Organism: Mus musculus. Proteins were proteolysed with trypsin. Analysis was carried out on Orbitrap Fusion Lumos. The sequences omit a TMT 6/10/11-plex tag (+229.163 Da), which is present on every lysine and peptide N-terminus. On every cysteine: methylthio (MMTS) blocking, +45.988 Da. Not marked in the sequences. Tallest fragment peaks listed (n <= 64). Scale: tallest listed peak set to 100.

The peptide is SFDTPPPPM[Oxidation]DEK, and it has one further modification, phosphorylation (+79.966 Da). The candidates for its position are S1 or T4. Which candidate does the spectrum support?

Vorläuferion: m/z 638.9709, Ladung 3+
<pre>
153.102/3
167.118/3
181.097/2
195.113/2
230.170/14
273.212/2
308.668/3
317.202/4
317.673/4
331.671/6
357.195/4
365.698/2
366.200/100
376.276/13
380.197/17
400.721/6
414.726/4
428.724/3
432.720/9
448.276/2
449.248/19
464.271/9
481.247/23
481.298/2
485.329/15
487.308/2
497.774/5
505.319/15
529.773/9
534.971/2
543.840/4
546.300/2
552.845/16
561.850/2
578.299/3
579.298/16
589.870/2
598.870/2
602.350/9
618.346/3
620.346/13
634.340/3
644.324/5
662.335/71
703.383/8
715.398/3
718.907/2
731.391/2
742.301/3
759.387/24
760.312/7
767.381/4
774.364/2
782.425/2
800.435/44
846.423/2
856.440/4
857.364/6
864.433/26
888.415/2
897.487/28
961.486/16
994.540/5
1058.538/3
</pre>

T4 bears the modification, and the peptide is SFDT[Phospho]PPPPM[Oxidation]DEK. T4 fits b1 at 317.202, b2 at 464.271 and b3 at 579.298; the alternative, S1, fails to.

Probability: 0.99
Fragment assignments: y1 at 376.276, y2 at 505.319, y3 at 620.346, y4 at 767.381, y5 at 864.433, y5^2 at 432.720, y6 at 961.486, y6^2 at 481.247, y7 at 1058.538, y7^2 at 529.773, y8^2 at 578.299, b1 at 317.202, b2 at 464.271, b3 at 579.298, b4 at 760.312, b5 at 857.364, y2-18 at 487.308, y4-64 at 703.383, y5-64 at 800.435, y5-18 at 846.423, y5-64^2 at 400.721, y6-64 at 897.487, y6-64^2 at 449.248, y7-64 at 994.540, y7-64^2 at 497.774, y8-64^2 at 546.300, b4-98 at 662.335, b4-18 at 742.301, b5-98 at 759.387, b6-98 at 856.440, internal PP-28 at 167.118, internal PP at 195.113, intact tag at 230.170